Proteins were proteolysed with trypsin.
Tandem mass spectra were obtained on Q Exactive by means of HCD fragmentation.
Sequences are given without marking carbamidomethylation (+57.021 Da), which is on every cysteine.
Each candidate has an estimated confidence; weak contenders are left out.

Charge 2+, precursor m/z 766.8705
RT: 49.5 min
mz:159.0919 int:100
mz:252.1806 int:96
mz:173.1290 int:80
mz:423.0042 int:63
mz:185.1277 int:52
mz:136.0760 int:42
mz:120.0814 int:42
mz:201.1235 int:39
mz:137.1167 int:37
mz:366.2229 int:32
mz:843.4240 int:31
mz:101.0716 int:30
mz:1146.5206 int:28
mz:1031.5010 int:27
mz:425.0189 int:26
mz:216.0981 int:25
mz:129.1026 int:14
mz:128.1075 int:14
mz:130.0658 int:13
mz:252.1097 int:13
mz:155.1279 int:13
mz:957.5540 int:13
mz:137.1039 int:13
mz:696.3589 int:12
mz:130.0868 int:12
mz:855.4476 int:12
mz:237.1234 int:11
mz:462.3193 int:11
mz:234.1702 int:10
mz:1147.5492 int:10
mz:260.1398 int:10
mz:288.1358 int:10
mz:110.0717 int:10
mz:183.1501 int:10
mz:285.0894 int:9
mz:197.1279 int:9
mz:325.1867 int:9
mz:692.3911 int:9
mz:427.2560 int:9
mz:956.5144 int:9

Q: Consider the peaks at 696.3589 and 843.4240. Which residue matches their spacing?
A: Peak-to-peak difference 147.0651; matches phenylalanine (F), residue mass 147.0684.

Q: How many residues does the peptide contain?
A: 13 amino acid residues.

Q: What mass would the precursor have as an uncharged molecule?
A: 1531.726 Da, i.e. (m/z − 1.00728) × 2.

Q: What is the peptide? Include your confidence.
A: VTWDSTFCAVNPK[Label:13C(6)15N(2)] [99%]

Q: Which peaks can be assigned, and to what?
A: 159.0919 = immonium W; 252.1806 = y2; 173.1290 = a2; 120.0814 = immonium F; 201.1235 = b2; 137.1167 = y1-H2O; 366.2229 = y3; 843.4240 = y7; 1146.5206 = y10; 1031.5010 = y9; 155.1279 = y1; 696.3589 = y6; 234.1702 = y2-H2O; 260.1398 = internal-TW-CO; 288.1358 = internal-TW

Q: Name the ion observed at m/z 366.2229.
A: The identity of the m/z 366.2229 peak is y3: the last 3 residues (NPK), charge 1+.

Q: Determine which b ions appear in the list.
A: b2.

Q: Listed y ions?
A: y1, y2, y3, y6, y7, y9 and y10.

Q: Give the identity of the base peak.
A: Ion: immonium W. m/z: 159.0919. Corresponds to the immonium ion of tryptophan.